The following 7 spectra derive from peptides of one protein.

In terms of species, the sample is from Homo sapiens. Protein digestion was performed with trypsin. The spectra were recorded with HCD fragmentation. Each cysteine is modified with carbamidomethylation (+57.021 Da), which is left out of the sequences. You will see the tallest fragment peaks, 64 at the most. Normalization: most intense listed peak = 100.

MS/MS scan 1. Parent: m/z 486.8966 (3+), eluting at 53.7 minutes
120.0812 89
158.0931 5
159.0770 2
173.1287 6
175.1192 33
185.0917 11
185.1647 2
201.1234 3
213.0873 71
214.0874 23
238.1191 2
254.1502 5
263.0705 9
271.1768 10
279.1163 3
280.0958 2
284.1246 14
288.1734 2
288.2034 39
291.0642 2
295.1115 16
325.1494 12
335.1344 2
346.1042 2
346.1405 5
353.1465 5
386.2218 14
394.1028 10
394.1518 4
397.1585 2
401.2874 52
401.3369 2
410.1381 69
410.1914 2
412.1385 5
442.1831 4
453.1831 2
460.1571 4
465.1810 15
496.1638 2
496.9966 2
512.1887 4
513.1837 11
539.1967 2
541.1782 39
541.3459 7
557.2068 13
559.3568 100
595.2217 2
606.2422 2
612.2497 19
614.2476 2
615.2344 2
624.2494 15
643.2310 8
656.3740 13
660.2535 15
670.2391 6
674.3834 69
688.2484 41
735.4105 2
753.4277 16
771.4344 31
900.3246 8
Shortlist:
#1 FM[+15.9949]DMFPDASLIR 95%
Identified fragments:
559.36,y5
120.08,imm(F)
213.09,internal PD
674.38,y6
410.14,b3
401.29,y3
688.25,b5
288.20,y2
541.18,b4
175.12,y1
771.43,y7
295.11,b2
753.43,y7-H2O
660.25,a5
624.25,b5-CH4SO
284.12,internal PDA
386.22,y7++
656.37,y6-H2O
185.09,internal PD-CO
513.18,a4
271.18,y2-NH3
263.07,internal M[+15.9949]D
900.32,b7
541.35,y5-H2O
173.13,internal SL-CO
670.24,b5-H2O
346.14,b3-CH4SO
158.09,y1-NH3
279.12,internal MF
201.12,internal SL
159.08,internal AS

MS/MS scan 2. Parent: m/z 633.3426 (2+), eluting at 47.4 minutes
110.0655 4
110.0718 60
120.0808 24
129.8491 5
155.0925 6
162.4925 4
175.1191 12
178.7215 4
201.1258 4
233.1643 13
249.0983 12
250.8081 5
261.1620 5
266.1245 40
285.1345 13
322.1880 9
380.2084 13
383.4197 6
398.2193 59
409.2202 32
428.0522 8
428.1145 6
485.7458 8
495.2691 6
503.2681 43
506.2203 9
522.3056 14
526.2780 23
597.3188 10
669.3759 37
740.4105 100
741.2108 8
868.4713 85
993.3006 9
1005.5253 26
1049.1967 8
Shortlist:
#1 LFHQAFISFR 99%
Identified fragments:
740.41,y6
868.47,y7
110.07,imm(H)
398.22,b3
503.27,y8++
266.12,internal HQ
669.38,y5
409.22,y3
1005.53,y8
120.08,imm(F)
526.28,b4
522.31,y4
285.13,internal FH
233.16,a2
380.21,b3-H2O
175.12,y1
597.32,b5
322.19,y2
261.16,b2
201.13,internal IS

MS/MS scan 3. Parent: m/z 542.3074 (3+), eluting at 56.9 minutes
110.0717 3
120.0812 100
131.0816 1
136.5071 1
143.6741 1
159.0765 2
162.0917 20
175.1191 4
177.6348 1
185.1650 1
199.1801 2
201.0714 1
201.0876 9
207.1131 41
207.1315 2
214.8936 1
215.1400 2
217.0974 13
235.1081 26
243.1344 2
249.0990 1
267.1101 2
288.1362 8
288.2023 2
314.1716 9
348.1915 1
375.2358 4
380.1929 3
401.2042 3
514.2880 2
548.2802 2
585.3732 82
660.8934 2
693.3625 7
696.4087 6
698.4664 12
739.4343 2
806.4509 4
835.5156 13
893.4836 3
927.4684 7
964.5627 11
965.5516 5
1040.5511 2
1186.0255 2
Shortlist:
#1 FSAELIQ[+0.9840]HIPLSLR 99%
Identified fragments:
120.08,imm(F)
585.37,y5
207.11,a2
235.11,b2
835.52,y7
217.10,b2-H2O
698.47,y6
964.56,y8
201.09,internal AE
314.17,internal AEL
288.14,b3-H2O
927.47,b8
375.24,y3
175.12,y1
110.07,imm(H)
401.20,internal SAEL
380.19,internal IQ[+0.9840]H
267.11,internal Q[+0.9840]H
548.28,b5
243.13,internal EL
1040.55,b9
739.43,y13++
215.14,internal EL-CO
288.20,y2
159.08,internal SA
131.08,internal SA-CO

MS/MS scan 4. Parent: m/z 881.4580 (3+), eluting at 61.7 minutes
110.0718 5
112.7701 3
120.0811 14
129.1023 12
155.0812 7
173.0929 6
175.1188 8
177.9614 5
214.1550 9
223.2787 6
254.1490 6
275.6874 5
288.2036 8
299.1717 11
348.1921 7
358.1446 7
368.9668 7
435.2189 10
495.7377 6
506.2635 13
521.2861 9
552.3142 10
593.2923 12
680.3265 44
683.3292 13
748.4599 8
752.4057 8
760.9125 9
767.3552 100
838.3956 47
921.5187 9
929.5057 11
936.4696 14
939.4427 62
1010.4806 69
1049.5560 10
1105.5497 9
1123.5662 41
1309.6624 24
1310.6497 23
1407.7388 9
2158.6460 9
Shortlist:
#1 PHFGPFPGVLGQVSVLATASSSASGGSK 99%
Identified fragments:
767.36,y9
1010.48,y12
939.44,y11
838.40,y10
680.33,y8
1123.57,y13
1309.66,y15
936.47,b9
120.08,imm(F)
506.26,y6
683.33,b6
593.29,y7
129.10,y1-H2O
299.17,internal LGQ
929.51,b19-H2O++
435.22,y5
552.31,internal PGVLGQ
1049.56,b10
1105.55,y13-H2O
155.08,internal GP
348.19,y4
254.15,internal PGV
173.09,internal AT
110.07,imm(H)

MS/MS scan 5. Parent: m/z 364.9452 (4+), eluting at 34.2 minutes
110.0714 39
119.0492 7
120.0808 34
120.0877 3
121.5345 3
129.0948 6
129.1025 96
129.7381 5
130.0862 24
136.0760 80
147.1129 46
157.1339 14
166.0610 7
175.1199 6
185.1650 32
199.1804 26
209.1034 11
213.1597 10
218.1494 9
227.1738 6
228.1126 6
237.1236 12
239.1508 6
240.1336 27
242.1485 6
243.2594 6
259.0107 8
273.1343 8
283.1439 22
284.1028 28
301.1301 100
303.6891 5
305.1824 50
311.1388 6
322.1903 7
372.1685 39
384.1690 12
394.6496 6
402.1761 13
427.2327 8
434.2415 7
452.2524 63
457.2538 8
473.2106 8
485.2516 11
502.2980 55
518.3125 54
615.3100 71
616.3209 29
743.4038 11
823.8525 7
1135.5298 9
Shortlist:
#1 TYHAIQKYFSAK 99%
Identified fragments:
301.13,internal YH
129.10,y1-H2O
136.08,imm(Y)
615.31,y5
452.25,y4
305.18,y3
147.11,y1
372.17,internal YHA
110.07,imm(H)
120.08,imm(F)
130.09,y1-NH3
283.14,internal YF-CO
402.18,b3
237.12,a2
384.17,b3-H2O
485.25,internal YHAI
743.40,y6
209.10,internal HA
218.15,y2
273.13,internal YH-CO
427.23,y7-H2O++
473.21,b4
434.24,y4-H2O
311.14,internal YF
242.15,internal IQ

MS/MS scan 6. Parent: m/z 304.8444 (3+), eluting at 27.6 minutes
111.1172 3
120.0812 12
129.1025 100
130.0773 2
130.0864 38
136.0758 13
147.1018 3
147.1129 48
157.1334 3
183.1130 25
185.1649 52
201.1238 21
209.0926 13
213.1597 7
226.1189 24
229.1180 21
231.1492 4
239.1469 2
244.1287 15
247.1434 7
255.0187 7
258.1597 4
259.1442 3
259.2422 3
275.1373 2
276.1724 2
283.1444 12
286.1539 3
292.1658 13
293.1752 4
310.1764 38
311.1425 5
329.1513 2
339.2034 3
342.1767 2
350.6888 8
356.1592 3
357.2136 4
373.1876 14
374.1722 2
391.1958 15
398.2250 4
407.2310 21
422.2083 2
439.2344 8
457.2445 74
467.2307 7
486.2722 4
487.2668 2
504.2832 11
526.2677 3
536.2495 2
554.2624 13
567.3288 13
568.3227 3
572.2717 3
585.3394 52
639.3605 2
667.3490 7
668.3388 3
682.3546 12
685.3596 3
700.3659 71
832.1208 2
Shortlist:
#1 VLDKFYK 99%
Identified fragments:
129.10,y1-H2O
457.24,y3
700.37,y5
185.16,a2
585.34,y4
147.11,y1
310.18,y2
130.09,y1-NH3
407.23,y6++
229.12,internal LD
201.12,internal LD-CO
391.20,internal DKF
244.13,internal DK
554.26,internal DKFY
136.08,imm(Y)
292.17,y2-H2O
567.33,y4-H2O
120.08,imm(F)
682.35,y5-H2O
504.28,internal LDKF
439.23,y3-H2O
350.69,y5++
213.16,b2
293.18,y4++
357.21,internal LDK
398.23,y6-H2O++
276.17,internal KF
342.18,y5-NH3++

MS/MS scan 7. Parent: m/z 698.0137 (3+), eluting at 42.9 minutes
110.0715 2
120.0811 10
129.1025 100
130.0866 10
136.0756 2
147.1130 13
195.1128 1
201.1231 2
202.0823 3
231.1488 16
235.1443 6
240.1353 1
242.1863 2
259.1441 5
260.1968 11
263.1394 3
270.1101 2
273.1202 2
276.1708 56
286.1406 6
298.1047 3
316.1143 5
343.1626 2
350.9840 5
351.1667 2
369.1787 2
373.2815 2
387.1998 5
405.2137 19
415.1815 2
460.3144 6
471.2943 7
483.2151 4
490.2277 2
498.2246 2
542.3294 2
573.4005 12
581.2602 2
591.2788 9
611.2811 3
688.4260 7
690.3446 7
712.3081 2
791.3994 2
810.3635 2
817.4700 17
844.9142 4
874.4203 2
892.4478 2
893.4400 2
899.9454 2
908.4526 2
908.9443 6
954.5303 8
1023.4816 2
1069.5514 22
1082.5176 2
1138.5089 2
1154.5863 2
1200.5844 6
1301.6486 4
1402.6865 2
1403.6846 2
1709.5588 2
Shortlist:
#1 FKEGEVTTMN[+0.9840]HEDLSLLK 99%
Identified fragments:
129.10,y1-H2O
276.17,b2
1069.55,y9
405.21,b3
817.47,y7
147.11,y1
573.40,y5
260.20,y2
130.09,y1-NH3
120.08,imm(F)
591.28,b5
954.53,y8
690.34,b6
688.43,y6
908.94,y16++
460.31,y4
286.14,internal GEV
1200.58,y10
316.11,internal EGE
387.20,b3-H2O
259.14,b2-NH3
1301.65,y11
298.10,internal EGE-H2O
892.45,b8
1403.68,y12 M+1
1023.48,b9
1138.51,b10
899.95,y16-H2O++
373.28,y3
874.42,b8-H2O
242.19,y2-H2O
201.12,internal VT
1402.69,y12
791.40,b7
110.07,imm(H)
415.18,internal EGEV

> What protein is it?
ATP-dependent RNA helicase SUPV3L1, mitochondrial (SUPV3L1, Q8IYB8).

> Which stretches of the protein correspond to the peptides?
PHFGPFPGVLGQVSVLATASSSASGGSK (30-57), VLDKFYK (96-102), LFHQAFISFR (119-128), TYHAIQKYFSAK (214-225), FKEGEVTTMNHEDLSLLK (478-495), FSAELIQHIPLSLR (556-569), FMDMFPDASLIR (645-656).

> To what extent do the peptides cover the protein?
13%, that is 101 of 786 residues.